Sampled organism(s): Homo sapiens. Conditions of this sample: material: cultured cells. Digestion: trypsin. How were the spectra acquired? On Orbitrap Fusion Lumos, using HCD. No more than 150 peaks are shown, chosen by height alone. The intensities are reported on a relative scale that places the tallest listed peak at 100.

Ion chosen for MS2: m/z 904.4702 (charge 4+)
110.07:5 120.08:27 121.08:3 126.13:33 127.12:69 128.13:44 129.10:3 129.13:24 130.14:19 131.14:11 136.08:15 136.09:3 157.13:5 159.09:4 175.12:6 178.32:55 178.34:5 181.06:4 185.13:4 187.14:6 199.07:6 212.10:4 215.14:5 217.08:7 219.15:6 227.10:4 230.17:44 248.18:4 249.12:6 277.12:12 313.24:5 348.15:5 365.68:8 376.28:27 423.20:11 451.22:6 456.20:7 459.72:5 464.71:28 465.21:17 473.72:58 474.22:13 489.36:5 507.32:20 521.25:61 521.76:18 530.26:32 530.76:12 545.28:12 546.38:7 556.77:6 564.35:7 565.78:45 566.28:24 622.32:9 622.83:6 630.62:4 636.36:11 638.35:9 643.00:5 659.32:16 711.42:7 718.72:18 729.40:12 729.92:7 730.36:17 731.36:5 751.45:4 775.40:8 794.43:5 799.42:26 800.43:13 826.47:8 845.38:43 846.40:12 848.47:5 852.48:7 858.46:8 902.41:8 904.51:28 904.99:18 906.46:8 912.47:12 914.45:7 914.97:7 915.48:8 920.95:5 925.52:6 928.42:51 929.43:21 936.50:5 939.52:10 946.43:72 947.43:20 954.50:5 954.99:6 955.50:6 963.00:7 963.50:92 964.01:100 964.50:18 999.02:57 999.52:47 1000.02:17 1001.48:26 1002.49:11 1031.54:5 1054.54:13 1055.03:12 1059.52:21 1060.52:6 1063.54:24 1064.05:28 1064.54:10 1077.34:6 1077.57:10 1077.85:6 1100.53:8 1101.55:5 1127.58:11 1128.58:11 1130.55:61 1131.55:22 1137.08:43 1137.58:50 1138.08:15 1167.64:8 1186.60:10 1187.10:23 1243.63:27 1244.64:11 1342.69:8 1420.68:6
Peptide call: (+229.16)-AEDNADTLALVFEAPNQEK(+229.16)VSDYEMK(+229.16)
Match confidence: 99%
PTMs: a TMT 6/10/11-plex tag on the N-terminus, a TMT 6/10/11-plex tag on K19 and a TMT 6/10/11-plex tag on K26
Elemental formula: C150[13C]12H255N34[15N]3O53S
Monoisotopic mass: 3613.8430 Da
Mass error: +2.4 ppm
Share of listed intensity explained: 64%
Backbone bonds with an ion: 19 of 25
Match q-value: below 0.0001
Protein match: Proliferating cell nuclear antigen (PCNA, P12004)
Taxon: Homo sapiens
Observed mass: 3613.852 Da
Fragment annotation:
mz,ion
120.08,F immonium
121.08,F immonium isotope
126.13,reporter
127.12,reporter
128.13,reporter
129.13,reporter
130.14,reporter
131.14,reporter
136.08,Y immonium
157.13,internal LA-CO
185.13,internal LA
187.14,internal TL-CO
199.07,internal DT-H2O
212.10,internal PN
215.14,internal TL
217.08,internal DT
230.17,intact tag
249.12,internal FE-CO
277.12,internal FE
348.15,internal FEA
376.28,y1
507.32,y2
545.28,b3
636.36,y3
659.32,b4
729.40,y8++
730.36,b5
731.36,b5 isotope
799.42,y4
800.43,y4 isotope
845.38,b6
906.46,y11-NH3++
914.45,y5
928.42,b7-H2O
946.43,b7
947.43,b7 isotope
954.50,y12-H2O++
963.50,y12++
964.01,y12++ isotope
964.50,y12++ 2nd isotope
999.02,y13++
999.52,y13++ isotope
1000.02,y13++ 2nd isotope
1001.48,y6
1054.54,y14-H2O++
1055.03,y14-NH3++
1059.52,b8
1060.52,b8 isotope
1063.54,y14++
1064.05,y14++ isotope
1064.54,y14++ 2nd isotope
1130.55,b9
1131.55,b9 isotope
1137.08,y15++
1137.58,y15++ isotope
1138.08,y15++ 2nd isotope
1186.60,y16++
1187.10,y16++ isotope
1243.63,b10
1244.64,b10 isotope
1342.69,b11